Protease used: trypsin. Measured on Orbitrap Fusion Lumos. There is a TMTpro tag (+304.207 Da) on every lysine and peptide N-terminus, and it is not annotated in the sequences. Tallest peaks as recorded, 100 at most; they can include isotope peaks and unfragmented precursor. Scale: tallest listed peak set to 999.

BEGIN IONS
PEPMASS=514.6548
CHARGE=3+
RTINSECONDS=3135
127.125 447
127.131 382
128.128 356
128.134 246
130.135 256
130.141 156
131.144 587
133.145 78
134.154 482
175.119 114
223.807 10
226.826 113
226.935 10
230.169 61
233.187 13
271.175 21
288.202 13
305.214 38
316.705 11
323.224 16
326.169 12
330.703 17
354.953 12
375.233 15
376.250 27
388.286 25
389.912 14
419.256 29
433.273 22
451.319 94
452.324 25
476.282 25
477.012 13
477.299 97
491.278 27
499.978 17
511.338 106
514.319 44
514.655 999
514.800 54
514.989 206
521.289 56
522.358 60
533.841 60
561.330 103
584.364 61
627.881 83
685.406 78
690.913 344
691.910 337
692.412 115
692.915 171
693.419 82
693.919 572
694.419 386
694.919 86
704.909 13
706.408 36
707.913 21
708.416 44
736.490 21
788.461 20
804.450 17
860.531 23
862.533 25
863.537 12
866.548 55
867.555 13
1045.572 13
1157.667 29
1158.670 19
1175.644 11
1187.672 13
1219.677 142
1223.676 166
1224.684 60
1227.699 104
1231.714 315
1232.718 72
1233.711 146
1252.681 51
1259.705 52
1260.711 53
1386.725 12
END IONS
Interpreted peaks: 514.655: p+++, 131.144: tag reporter, 134.154: tag reporter, 127.125: tag reporter, 127.131: tag reporter, 128.128: tag reporter, 130.135: tag reporter, 128.134: tag reporter, 514.989: p+++ iso1, 130.141: tag reporter, 175.119: y1, 511.338: y6++, 477.299: b3++, 627.881: b6++, 133.145: tag reporter, 584.364: b5++, 533.841: b4++, 521.289: b2, 305.214: whole tag, 476.282: y4, 271.175: y2-NH3, 375.233: y3, 288.202: y2
Call: TDKLTSLR
Probability correct: 0.99
PTMs: only the fixed ones; Calculated monoisotopic mass: 1540.9434 Da; Error: -0.5 ppm; Share of listed intensity explained: 52%; Cleavages seen: 6 of 7; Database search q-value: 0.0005; Observed mass: 1540.943 Da; Order taken from the database: T1-D2